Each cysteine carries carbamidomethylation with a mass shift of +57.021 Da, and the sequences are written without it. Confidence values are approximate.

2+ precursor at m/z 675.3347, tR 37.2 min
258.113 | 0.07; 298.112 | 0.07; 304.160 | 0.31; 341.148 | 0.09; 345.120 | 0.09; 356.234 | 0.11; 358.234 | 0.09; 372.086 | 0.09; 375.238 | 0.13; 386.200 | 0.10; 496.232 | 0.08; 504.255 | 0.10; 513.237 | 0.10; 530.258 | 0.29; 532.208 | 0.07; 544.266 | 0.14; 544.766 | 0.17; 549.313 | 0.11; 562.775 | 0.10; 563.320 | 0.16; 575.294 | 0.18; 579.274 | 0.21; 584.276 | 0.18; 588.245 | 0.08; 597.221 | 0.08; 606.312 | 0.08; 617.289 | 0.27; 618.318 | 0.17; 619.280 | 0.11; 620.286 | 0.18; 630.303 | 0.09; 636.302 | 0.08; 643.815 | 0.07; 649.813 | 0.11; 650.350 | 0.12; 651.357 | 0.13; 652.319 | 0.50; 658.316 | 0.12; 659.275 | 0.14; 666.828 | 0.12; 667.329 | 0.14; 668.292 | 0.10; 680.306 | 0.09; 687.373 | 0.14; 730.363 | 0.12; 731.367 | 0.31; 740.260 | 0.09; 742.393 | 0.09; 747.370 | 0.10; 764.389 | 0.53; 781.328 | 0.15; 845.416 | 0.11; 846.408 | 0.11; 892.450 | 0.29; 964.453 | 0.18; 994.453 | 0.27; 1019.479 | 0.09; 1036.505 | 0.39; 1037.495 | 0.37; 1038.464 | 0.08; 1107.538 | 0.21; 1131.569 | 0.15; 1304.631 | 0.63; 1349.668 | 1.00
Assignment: AELGSQNSTSLSR
P(correct): 0.99
Modified residues: none | Chemical formula: C53H92N18O23 | Calculated monoisotopic mass: 1348.6583 Da | Mass error: -2.5 ppm | Intensity explained: 30% | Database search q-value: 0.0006 | Protein: Palmitoyltransferase akr1 (akr1, Q09701) | Protein positions: 592-604 | Organism: Schizosaccharomyces pombe | Residues the ladder does not order: A1-E2, G4-S5, T9-S10, L11-R13
Fragment ions: 375.238 [y3]; 563.320 [y5]; 575.294 [y11++]; 650.350 [y6]; 666.828 [prec-NH3++]; 667.329 [prec-NH3++ iso1]; 747.370 [y7-NH3]; 764.389 [y7]; 892.450 [y8]; 1019.479 [y10-NH3]; 1036.505 [y10]; 1131.569 [y11-H2O]; 1349.668 [prec]

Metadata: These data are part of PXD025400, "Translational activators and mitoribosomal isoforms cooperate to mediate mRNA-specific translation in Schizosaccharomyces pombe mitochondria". The biological material was derived from Schizosaccharomyces pombe 927. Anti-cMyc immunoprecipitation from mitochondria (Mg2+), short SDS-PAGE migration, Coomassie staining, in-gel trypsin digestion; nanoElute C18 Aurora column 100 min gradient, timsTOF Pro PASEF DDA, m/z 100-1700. Sample conditions: material: mitochondria; extract: anti-cMyc immunoprecipitate. enzyme=trypsin. The peptides were measured on timsTOF Pro.